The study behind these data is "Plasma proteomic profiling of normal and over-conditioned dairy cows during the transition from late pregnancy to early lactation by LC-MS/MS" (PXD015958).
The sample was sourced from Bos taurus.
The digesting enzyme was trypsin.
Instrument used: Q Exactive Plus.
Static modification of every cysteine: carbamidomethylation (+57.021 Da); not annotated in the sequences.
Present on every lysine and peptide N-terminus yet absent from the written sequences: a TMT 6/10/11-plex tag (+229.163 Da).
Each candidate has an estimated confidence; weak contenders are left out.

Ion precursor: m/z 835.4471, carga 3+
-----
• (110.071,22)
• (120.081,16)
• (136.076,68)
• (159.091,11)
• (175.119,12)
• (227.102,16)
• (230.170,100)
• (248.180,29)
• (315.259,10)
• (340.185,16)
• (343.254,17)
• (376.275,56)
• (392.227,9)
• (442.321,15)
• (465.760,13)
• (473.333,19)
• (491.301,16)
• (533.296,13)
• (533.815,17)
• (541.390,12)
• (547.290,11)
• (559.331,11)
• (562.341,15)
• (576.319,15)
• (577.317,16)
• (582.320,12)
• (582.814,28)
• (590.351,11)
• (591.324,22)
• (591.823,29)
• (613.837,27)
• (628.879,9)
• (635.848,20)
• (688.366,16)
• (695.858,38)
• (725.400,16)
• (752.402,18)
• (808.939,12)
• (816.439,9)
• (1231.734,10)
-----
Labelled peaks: 230.170: cleaved tag | 136.076: Imm-Y | 376.275: y(1) | 695.858: b(9)++ | 582.814: b(7)++ | 613.837: y(8)-NH3++ | 110.071: Imm-H | 752.402: b(10)++ | 725.400: y(4) | 491.301: y(2) | 120.081: Imm-F | 340.185: internal PEL | 227.102: internal PE | 562.341: y(3) | 465.760: b(5)++ | 808.939: b(11)++ | 547.290: b(6)++ | 392.227: b(4)++
Putative peptide: RHPYFYAPELLYYAN(+0.98)K
Estimated confidence: secure, 99%
PTMs: deamidation on N15
Elemental formula: C116[13C]8H176N24[15N]2O29
Calculated mass: 2503.3306 Da
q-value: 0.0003
Organism: Bos taurus
Precursor neutral mass: 2503.319 Da